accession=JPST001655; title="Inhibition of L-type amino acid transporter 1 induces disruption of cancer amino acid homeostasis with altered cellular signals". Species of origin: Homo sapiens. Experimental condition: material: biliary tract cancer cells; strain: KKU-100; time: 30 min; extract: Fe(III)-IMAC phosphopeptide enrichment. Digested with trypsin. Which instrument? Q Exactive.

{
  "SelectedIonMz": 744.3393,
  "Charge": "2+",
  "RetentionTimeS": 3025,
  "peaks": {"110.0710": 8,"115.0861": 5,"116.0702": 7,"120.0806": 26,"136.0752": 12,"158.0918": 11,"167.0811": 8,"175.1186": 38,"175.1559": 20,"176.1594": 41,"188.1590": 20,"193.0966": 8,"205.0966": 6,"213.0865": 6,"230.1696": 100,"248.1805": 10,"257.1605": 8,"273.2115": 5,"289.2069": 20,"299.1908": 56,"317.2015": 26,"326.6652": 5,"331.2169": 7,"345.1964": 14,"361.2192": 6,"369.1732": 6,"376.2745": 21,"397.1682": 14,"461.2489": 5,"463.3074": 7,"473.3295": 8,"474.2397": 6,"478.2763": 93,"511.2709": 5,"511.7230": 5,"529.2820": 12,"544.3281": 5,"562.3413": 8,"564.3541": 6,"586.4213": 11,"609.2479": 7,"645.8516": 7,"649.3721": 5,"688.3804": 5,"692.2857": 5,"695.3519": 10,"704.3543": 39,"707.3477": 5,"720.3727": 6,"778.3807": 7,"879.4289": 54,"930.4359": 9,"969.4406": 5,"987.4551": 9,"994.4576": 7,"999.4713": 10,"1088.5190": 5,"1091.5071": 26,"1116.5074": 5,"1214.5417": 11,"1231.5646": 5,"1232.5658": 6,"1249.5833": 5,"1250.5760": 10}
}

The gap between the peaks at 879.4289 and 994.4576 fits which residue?
Observed difference: 115.0287. Matching residue: aspartate (D). Residue mass: 115.0269.

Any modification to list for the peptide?
Yes, specifically a TMT 6/10/11-plex tag on the N-terminus and phosphorylation on S1.

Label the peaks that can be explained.
y1 +R = 175.1186 | y4 +GFV = 478.2763 | y6 +ND = 707.3477 | y7 +A = 778.3807 | y8 +T = 879.4289 | y9 +D = 994.4576 | y10 +P = 1091.5071 | b1 +(+229.16)-S(+79.97) = 397.1682 | b3 +PD = 609.2479 | y1-NH3 = 158.0918 | y2-NH3 = 257.1605 | y4-NH3 = 461.2489 | b3-H3PO4 = 511.2709 | b4-H2O = 692.2857 | b8-H3PO4 = 969.4406 | b9-H3PO4 = 1116.5074 | a1 = 369.1732 | prec-H3PO4^2+ = 695.3519 | imm(F) = 120.0806 | whole tag = 230.1696

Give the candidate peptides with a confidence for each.
(+229.16)-S(+79.97)PDTANDGFVR
Estimated confidence: confident, 99%

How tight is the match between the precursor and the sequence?
From the calculated m/z, 744.3401, an error of -1.1 ppm follows.